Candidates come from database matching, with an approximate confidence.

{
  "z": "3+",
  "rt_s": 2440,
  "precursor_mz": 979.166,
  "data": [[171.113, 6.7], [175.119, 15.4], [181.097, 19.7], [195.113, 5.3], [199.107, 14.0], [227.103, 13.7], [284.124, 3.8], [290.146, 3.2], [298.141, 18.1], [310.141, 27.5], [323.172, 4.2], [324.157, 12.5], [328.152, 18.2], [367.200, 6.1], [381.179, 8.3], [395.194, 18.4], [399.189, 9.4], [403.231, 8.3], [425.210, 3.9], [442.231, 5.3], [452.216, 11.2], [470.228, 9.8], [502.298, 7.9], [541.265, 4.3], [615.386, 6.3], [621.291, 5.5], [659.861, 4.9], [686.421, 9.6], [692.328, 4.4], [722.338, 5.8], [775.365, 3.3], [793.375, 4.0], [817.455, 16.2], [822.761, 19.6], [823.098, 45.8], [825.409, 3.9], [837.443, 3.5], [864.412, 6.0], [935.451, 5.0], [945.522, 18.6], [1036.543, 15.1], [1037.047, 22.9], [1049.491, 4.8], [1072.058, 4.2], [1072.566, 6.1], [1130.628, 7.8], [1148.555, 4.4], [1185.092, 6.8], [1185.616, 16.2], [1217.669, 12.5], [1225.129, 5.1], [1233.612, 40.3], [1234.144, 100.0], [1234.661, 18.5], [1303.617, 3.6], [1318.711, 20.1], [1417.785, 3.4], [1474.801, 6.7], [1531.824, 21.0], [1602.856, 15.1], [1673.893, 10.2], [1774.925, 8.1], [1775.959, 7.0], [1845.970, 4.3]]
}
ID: AAPTEPPEAPEATAAGGVTSK[+57.0215]QMALVLDR (prob. 90%)
Modifications: carbamidomethylation on K21; Calculated mass: 2934.4757 Da; Explained intensity: 66%; Bonds covered: 22 of 28; Measured neutral mass: 2934.476 Da
Marked peaks: 175.119 is y1; 290.146 is y2; 403.231 is y3; 502.298 is y4; 615.386 is y5; 686.421 is y6; 817.455 is y7; 945.522 is y8; 1130.628 is y9; 1217.669 is y10; 1318.711 is y11; 659.861 is y11²⁺; 1417.785 is y12; 1474.801 is y13; 1531.824 is y14; 1602.856 is y15; 1673.893 is y16; 837.443 is y16²⁺; 1774.925 is y17; 1845.970 is y18; 1036.543 is y20²⁺; 1072.058 is y21²⁺; 1185.092 is y23²⁺; 1233.612 is y24²⁺; 470.228 is b5; 793.375 is b8; 864.412 is b9; 1225.129 is y24-NH3²⁺; 323.172 is b4-H2O; 452.216 is b5-H2O; 775.365 is b8-H2O; 442.231 is a5; 171.113 is internal-PT-CO; 181.097 is internal-PT-H2O; 195.113 is internal-PP; 199.107 is internal-PT; 227.103 is internal-EP; 298.141 is internal-PEA; 310.141 is internal-PTE-H2O; 324.157 is internal-EPP; 328.152 is internal-PTE; 395.194 is internal-PPEA; 399.189 is internal-APTE; 621.291 is internal-PPEAPE; 1037.047 is y20²⁺ isotope; 1072.566 is y21²⁺ isotope

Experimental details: Origin (species): Mus musculus. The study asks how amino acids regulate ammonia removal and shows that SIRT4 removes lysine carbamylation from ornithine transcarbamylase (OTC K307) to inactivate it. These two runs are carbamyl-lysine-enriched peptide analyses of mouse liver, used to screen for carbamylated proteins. FASP digestion with trypsin, immunoaffinity enrichment of carbamyl-lysine peptides with a pan-anti-carbamyl lysine antibody, desalting; nanoLC C18 reversed-phase on an Orbitrap Fusion Lumos, data-dependent acquisition with HCD fragmentation. Sample conditions: material: liver; extract: carbamyl-lysine peptide immunoenrichment. Enzyme used for proteolysis: trypsin. The mass spectrometer used was Orbitrap Fusion Lumos, with HCD as the fragmentation method.